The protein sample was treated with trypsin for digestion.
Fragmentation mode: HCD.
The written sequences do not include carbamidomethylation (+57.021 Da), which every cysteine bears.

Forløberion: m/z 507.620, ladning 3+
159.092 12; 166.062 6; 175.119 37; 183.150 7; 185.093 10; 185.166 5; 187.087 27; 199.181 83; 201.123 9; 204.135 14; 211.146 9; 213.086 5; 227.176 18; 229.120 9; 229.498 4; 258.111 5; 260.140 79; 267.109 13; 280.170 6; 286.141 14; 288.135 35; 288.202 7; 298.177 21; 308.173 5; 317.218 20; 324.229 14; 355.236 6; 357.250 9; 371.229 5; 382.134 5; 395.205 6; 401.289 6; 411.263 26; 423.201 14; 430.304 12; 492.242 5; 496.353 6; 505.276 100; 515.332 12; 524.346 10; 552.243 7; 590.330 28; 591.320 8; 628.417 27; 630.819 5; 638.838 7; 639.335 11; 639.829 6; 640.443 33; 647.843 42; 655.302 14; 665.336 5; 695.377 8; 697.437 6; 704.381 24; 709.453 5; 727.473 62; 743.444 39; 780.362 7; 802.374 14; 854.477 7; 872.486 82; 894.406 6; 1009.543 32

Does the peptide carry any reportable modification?
Negative.

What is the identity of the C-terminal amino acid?
Arginine [R].

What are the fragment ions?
{"175.119": "y1", "288.202": "y2", "401.289": "y3", "515.332": "y4", "628.417": "y5", "743.444": "y6", "872.486": "y7", "1009.543": "y8", "505.276": "y8(2+)", "590.330": "y10(2+)", "647.843": "y11(2+)", "704.381": "y12(2+)", "227.176": "b2", "854.477": "y7-H2O", "638.838": "y11-H2O(2+)", "639.335": "y11-NH3(2+)", "695.377": "y12-H2O(2+)", "199.181": "a2", "201.123": "internal-LD-CO", "229.120": "internal-LD", "267.109": "internal-HE", "286.141": "internal-LDG", "308.173": "internal-GLH", "382.134": "internal-HED", "423.201": "internal-DGLH"}

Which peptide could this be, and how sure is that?
LLDGLHEDLNLIR, firm, 99%

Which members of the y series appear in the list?
y1, y2, y3, y4, y5, y6, y7, y8, y10, y11 and y12.

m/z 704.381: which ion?
m/z 704.381 is identified as y12(2+), representing the last 12 residues (LDGLHEDLNLIR), charge 2+.

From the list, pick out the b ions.
b2.

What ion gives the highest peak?
m/z 505.276 is y8(2+): the last 8 residues (HEDLNLIR), charge 2+.